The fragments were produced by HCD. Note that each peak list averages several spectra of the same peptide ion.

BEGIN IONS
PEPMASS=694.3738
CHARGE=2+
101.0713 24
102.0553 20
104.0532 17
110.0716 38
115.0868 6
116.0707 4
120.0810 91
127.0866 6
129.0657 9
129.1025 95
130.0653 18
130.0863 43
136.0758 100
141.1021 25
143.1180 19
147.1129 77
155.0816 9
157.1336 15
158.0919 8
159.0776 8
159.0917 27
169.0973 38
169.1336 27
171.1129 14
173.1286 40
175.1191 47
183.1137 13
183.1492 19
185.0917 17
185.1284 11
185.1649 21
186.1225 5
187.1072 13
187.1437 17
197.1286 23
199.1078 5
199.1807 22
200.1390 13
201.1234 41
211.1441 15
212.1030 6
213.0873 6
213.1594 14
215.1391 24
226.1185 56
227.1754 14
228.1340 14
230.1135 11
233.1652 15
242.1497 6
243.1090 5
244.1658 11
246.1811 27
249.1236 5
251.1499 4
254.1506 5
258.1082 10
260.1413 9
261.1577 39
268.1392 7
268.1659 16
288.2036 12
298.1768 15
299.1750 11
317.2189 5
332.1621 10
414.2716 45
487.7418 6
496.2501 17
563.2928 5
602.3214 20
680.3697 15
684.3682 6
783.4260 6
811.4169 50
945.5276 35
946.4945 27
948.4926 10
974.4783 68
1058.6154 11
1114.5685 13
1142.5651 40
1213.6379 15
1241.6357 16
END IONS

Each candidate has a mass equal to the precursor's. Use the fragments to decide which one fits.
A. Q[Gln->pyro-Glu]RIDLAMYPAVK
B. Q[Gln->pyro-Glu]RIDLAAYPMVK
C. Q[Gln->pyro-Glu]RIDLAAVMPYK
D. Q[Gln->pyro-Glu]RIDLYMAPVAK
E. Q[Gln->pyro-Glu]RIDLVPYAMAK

Select A (Q[Gln->pyro-Glu]RIDLAMYPAVK). Matching b and y ions: 12 for A, 7 for B, 5 for C, 8 for D and 5 for E.

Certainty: 99%
Matched peaks:
- 147.11: y1
- 246.18: y2
- 317.22: y3
- 414.27: y4
- 268.14: b2
- 496.25: b4
- 680.37: b6
- 811.42: b7
- 974.48: b8
- 487.74: b8(2+)
- 1142.57: b10
- 1241.64: b11
- 129.10: y1-H2O
- 130.09: y1-NH3
- 783.43: a7
- 946.49: a8
- 1114.57: a10
- 1213.64: a11
- 268.17: int. PAV
- 332.16: int. YPA
- 104.05: immonium M
- 136.08: immonium Y